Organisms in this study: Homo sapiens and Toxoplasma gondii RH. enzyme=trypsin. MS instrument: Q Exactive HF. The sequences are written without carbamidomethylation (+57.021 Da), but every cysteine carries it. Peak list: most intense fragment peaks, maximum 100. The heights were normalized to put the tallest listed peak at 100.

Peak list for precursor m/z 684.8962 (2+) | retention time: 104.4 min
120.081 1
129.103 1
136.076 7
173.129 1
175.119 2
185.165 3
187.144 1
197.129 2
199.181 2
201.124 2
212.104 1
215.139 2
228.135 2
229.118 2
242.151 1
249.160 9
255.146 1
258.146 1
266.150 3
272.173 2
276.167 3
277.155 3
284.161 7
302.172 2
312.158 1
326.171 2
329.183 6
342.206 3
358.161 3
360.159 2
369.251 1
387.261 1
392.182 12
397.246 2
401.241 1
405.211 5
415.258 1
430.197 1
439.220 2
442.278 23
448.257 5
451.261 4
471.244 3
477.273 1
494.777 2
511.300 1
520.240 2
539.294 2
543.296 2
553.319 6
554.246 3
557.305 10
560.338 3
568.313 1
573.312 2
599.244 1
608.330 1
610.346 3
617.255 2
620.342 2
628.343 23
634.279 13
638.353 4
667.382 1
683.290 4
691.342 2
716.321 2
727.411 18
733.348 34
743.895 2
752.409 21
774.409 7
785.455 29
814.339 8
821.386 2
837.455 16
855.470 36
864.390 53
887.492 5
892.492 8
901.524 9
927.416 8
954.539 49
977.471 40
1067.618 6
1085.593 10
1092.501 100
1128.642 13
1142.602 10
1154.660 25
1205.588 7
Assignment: LIDELPQTLQAK
ID confidence: fairly confident, 90%
PTMs: none; Precursor mass error: +8.6 ppm; Explained intensity: 12%; Protein's organism: Toxoplasma gondii; Observed mass: 1367.778 Da; Stretches of unproven order: P6-Q7, T8-K12
Peak identities: 785.455 y7, 628.343 y11++, 1142.602 y10, 892.492 b8-H2O, 329.183 y3-NH3, 471.244 b4, 342.206 b3, 560.338 y5, 199.181 a2, 201.124 y2-NH3, 129.103 y1-H2O